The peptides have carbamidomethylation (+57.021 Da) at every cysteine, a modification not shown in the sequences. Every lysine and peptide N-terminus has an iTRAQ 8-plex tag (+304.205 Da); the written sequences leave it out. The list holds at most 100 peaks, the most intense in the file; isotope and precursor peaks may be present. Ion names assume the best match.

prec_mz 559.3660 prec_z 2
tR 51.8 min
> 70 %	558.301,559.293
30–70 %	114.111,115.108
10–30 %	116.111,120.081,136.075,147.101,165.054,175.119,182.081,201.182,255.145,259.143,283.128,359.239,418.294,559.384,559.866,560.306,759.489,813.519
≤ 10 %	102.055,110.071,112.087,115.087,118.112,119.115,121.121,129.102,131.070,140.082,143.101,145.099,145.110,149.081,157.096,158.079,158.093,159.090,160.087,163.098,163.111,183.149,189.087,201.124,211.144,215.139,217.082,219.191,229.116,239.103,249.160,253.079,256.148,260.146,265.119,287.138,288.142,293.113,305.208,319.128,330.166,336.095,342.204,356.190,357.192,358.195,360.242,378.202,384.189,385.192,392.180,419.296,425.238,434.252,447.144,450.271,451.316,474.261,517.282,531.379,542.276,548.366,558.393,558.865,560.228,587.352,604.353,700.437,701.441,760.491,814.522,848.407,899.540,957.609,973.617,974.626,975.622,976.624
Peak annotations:
y1+ +R	175.119
y3+ +LA	359.239
y4+ +D	474.261
y5+ +L	587.352
y6+ +L	700.437
b1+ +L	418.294
b2+ +L	531.379
b4+ +LD	759.489
y1-NH3+	158.093
y6-NH3++	342.204
imm(R-NH3)	112.087
reporter	114.111
reporter	115.108
reporter	116.111
reporter	118.112
reporter	119.115
reporter	121.121
y3+ M+1	360.242
b1+ M+1	419.296
y6+ M+1	701.441
b4+ M+1	760.491
Ranked matches:
1. LLLDLAR (probable)
PTMs: only the fixed ones; Elemental formula: C44[13C]7H92N13[15N]O13; Monoisotopic mass: 1116.7173 Da; Share of listed intensity explained: 26%; Backbone bonds with an ion: 5 of 6; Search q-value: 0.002; Neutral mass: 1116.717 Da

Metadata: The sample comes from Penaeus vannamei. Conditions of this sample: material: hepatopancreas; treatment: white spot syndrome virus infection; time: 12 h post infection. Proteins were subjected to digestion with trypsin. The spectra were recorded on Q Exactive HF.